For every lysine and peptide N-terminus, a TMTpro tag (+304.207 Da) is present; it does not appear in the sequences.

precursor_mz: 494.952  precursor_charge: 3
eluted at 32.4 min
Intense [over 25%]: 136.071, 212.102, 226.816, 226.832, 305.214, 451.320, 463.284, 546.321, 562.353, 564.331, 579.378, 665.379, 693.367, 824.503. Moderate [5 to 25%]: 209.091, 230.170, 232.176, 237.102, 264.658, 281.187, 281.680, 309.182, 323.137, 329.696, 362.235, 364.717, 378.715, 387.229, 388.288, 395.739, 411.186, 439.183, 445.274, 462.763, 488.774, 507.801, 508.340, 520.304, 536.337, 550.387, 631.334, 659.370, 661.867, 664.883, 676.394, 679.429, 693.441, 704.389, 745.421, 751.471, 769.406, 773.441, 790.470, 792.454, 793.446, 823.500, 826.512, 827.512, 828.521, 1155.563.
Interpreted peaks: 451.320 y1 | 579.378 y2 | 790.470 y4 | 395.739 y4(2+) | 362.235 b1 | 463.284 b2 | 564.331 b3 | 693.367 b4 | 562.353 y2-NH3 | 281.680 y2-NH3(2+) | 676.394 y3-NH3 | 773.441 y4-NH3 | 387.229 y4-NH3(2+) | 445.274 b2-H2O | 546.321 b3-H2O | 536.337 a3 | 665.379 a4 | 212.102 int(PN) | 305.214 cleaved tag
Best match: GTTEPNQK
Posterior probability: 0.99
Modifications: only the fixed ones
Elemental formula: C51[13C]14H109N13[15N]4O21
Explained intensity: 50%
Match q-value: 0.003
From protein: Iron-sulfur cluster-binding protein (Bd2614, Q6MK02)
Observed mass: 1481.834 Da
Order taken from the database: P5-N6

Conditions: Species sampled: Bdellovibrio bacteriovorus HD100. Experimental condition: strain: HD100 and K-12 MG1655; material: cell pellet; genotype: wild type; medium: Ca/HEPES buffer. Protease for the digest: trypsin. Measurements were performed with Orbitrap Fusion Lumos as the instrument.